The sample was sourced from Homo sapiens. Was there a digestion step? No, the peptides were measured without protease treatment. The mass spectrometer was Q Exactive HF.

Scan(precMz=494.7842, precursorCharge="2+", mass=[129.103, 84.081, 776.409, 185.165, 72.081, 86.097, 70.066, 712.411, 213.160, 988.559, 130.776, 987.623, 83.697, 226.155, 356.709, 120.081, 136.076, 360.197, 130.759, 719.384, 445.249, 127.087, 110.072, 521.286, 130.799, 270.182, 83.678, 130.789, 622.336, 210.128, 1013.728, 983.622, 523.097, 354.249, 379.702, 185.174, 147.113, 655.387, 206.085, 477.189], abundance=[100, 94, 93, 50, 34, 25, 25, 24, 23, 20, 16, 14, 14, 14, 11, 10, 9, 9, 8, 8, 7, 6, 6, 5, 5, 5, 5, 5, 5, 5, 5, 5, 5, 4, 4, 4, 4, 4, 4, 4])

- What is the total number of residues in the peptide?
  The peptide is 9 residues long.

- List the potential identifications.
  * VLGPTAM(ox)RK (confident, 99%)

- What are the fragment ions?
  147.113: y1
521.286: y4
622.336: y5
719.384: y6
360.197: y6^2+
776.409: y7
445.249: y8^2+
213.160: b2
270.182: b3
129.103: y1-H2O
655.387: y6-CH4SO
712.411: y7-CH4SO
379.702: y7-H2O^2+
185.165: a2
988.559: precursor
70.066: immonium P
72.081: immonium V
84.081: immonium K-NH3
86.097: immonium L/I

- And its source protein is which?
  Myeloperoxidase (MPO, P05164), residues 466 to 474.

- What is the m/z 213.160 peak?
  Identity of m/z 213.160: b2 - the first 2 residues (VL), charge 1+.

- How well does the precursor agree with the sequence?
  Using the theoretical m/z of 494.7840, one obtains an error of +0.3 ppm.